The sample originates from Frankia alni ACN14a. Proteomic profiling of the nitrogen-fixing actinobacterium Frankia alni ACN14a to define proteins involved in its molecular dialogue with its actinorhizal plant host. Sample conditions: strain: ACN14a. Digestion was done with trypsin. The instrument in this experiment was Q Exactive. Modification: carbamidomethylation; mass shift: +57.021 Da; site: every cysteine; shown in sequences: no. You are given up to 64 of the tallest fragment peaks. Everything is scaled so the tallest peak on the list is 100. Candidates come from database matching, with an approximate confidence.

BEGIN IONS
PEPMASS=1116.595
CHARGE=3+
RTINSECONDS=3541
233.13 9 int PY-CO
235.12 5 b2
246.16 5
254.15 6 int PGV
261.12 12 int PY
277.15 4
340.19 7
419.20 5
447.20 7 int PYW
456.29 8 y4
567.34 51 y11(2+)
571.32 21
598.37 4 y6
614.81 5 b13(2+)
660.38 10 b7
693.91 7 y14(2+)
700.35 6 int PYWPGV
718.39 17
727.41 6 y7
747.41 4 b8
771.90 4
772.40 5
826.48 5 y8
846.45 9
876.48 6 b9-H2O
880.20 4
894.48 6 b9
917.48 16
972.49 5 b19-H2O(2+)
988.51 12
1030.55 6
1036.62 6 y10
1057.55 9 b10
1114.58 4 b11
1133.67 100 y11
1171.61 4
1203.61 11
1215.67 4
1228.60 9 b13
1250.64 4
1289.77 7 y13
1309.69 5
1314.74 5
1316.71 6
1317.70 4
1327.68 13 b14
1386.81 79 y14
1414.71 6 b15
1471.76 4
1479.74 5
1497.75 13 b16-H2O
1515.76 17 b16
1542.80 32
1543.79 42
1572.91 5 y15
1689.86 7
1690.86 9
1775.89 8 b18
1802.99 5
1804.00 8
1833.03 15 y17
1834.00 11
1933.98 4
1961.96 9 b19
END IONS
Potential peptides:
1. HPLAAAVSFYGGGVSTPYWPGVPPLVEAAPALR	99%
Elemental formula: C159H235N39O41
Calculated mass: 3346.7503 Da
Matched intensity: 62%
Cleavages seen: 19 of 32
Source protein: Dienelactone hydrolase domain-containing protein (FRAAL2875, Q0RLT5)
Residues: 152-184
Taxon: Frankia alni
Precursor neutral mass: 3346.763 Da
Order not fixed by the main ion series: H1-P2, L3-V7, P17-Y18, G21-V22, P24-L25, P30-R33